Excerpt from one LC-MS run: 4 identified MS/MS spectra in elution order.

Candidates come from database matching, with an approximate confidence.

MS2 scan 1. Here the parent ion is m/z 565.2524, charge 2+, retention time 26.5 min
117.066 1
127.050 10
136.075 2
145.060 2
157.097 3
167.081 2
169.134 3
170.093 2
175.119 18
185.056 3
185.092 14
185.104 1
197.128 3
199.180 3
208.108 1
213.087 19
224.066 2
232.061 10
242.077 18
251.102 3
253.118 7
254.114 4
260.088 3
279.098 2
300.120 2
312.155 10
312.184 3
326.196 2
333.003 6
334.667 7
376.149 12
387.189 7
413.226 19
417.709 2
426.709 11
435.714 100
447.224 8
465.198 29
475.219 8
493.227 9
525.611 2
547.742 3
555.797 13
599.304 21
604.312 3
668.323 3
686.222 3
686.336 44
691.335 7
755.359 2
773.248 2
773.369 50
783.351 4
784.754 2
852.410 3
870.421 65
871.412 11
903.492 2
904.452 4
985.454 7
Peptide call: GSDPSSWTHR
Confidence: 99%
Peak identities:
175.119	y1
413.226	y3
599.304	y4
686.336	y5
773.369	y6
387.189	y6++
870.421	y7
435.714	y7++
985.454	y8
493.227	y8++
145.060	b2
260.088	b3
668.323	y5-H2O
334.667	y5-H2O++
755.359	y6-H2O
852.410	y7-H2O
426.709	y7-H2O++
127.050	b2-H2O
242.077	b3-H2O
117.066	a2
157.097	internal PS-CO
167.081	internal PS-H2O
185.092	internal PS
213.087	internal DP
300.120	internal SDP

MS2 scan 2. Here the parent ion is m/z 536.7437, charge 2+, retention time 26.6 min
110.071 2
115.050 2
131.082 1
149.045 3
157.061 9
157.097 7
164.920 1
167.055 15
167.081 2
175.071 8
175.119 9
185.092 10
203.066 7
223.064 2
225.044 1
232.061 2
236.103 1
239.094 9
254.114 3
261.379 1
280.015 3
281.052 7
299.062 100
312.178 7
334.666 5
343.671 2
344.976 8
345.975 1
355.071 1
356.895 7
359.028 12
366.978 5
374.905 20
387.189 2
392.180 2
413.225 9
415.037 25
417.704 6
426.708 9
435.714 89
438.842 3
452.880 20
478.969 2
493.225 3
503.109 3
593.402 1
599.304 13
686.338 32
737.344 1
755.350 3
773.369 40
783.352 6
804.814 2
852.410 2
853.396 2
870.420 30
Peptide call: SDPSSWTHR
Confidence: 99%
Peak identities:
175.119	y1
312.178	y2
413.225	y3
599.304	y4
686.338	y5
343.671	y5++
773.369	y6
387.189	y6++
870.420	y7
435.714	y7++
493.225	y8++
203.066	b2
334.666	y5-H2O++
852.410	y7-H2O
853.396	y7-NH3
426.708	y7-H2O++
175.071	a2
157.097	internal PS-CO
167.081	internal PS-H2O
185.092	internal PS
110.071	imm H

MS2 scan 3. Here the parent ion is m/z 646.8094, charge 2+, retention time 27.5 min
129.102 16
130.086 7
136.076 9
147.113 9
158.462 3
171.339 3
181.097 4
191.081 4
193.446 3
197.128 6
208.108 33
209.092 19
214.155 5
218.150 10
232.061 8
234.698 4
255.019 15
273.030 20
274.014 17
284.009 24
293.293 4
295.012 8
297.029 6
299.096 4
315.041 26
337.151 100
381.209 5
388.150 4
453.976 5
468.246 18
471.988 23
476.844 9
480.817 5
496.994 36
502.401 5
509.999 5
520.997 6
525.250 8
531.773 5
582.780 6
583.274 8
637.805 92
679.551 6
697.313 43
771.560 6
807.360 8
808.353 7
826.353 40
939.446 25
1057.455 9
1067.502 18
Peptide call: QPQLENDSYAK
Confidence: 99%
Peak identities:
147.113	y1
218.150	y2
381.209	y3
468.246	y4
583.274	y5
697.313	y6
826.353	y7
939.446	y8
1067.502	y9
582.780	y10++
129.102	y1-H2O
130.086	y1-NH3
525.250	y9-H2O++
208.108	b2-H2O
209.092	b2-NH3
337.151	b3-NH3
807.360	b7-H2O
808.353	b7-NH3
1057.455	b9-H2O
637.805	prec-H2O++
136.076	imm Y

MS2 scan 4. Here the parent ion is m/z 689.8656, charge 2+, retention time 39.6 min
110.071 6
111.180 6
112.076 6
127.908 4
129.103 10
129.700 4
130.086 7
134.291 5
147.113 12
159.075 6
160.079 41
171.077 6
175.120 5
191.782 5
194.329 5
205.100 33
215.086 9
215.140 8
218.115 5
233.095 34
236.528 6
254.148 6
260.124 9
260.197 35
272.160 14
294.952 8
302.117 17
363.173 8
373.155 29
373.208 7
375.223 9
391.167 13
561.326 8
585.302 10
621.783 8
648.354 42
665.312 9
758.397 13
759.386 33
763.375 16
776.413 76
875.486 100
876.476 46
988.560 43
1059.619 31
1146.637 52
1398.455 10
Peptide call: MTSALVQSSVDIK
Confidence: 99%
Peak identities:
147.113	y1
260.197	y2
375.223	y3
561.326	y5
648.354	y6
776.413	y7
875.486	y8
988.560	y9
1059.619	y10
1146.637	y11
233.095	b2
391.167	b4
129.103	y1-H2O
130.086	y1-NH3
758.397	y7-H2O
759.386	y7-NH3
215.086	b2-H2O
302.117	b3-H2O
373.155	b4-H2O
585.302	b6-H2O
205.100	a2
159.075	internal SA
254.148	internal SAL-H2O
260.124	internal TSA
272.160	internal SAL
373.208	internal TSAL

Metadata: The sample was sourced from Homo sapiens. Fragmentation technique: HCD.